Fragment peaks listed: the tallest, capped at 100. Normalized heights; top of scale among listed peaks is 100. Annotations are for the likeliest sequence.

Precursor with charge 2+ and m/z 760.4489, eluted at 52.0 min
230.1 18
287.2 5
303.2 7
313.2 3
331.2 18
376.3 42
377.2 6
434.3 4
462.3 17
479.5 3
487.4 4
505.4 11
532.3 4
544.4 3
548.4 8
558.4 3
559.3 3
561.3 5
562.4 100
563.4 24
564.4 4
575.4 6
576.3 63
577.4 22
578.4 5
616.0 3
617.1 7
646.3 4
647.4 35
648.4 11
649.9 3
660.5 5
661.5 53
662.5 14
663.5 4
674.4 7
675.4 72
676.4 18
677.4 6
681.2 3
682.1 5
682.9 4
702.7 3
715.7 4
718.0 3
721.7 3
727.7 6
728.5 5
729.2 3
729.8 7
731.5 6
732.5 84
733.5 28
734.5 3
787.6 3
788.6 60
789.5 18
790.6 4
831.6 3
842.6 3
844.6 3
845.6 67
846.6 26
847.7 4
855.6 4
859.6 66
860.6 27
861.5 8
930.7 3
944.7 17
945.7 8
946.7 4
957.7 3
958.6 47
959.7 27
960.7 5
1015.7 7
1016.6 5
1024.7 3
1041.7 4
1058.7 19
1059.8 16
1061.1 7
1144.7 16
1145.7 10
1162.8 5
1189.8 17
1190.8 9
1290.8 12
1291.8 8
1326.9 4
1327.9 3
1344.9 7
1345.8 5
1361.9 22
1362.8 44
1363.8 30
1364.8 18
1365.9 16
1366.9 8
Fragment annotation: {"376.3": "y1", "505.4": "y2", "562.4": "y3", "661.5": "y4", "732.5": "y5", "845.6": "y6", "944.7": "y7", "1058.7": "y8", "1189.8": "y9", "331.2": "b1", "462.3": "b2", "576.3": "b3", "675.4": "b4", "788.6": "b5", "859.6": "b6", "958.6": "b7", "1015.7": "b8", "1144.7": "b9", "487.4": "y2-H2O", "544.4": "y3-H2O", "1041.7": "y8-NH3", "558.4": "b3-H2O", "559.3": "b3-NH3", "842.6": "b6-NH3", "434.3": "a2", "548.4": "a3", "647.4": "a4", "377.2": "y1 13C", "563.4": "y3 13C", "577.4": "b3 13C", "662.5": "y4 13C", "676.4": "b4 13C", "733.5": "y5 13C", "789.5": "b5 13C", "846.6": "y6 13C", "860.6": "b6 13C", "945.7": "y7 13C", "959.7": "b7 13C", "1016.6": "b8 13C", "1059.8": "y8 13C", "1145.7": "b9 13C", "1190.8": "y9 13C"}
Ranking: {"[+229.1629]-TMNVIAVGEK[+229.1629]": "high, 99%"}
Modifications: a TMT 6/10/11-plex tag on the N-terminus and a TMT 6/10/11-plex tag on K10 | Molecular formula: C61[13C]8H120N14[15N]2O19S | Matched intensity: 73% | Bond coverage: 9 of 9 | Precursor neutral mass: 1518.883 Da

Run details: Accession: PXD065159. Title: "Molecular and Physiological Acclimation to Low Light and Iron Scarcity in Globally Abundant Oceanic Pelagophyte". The sample material stems from Pelagomonas calceolata. Recorded for this sample: strain: CCMP1756; material: cells; medium: Aquil synthetic seawater; mixed conditions: iron replete, deplete and resupply at high and low light, day and night, plus pooled reference; fraction: 4. Protease: trypsin. Mass spectrometer: LTQ Orbitrap Velos. Fragmentation method: CID. Fragment masses are of low resolution, good to about 0.5 m/z.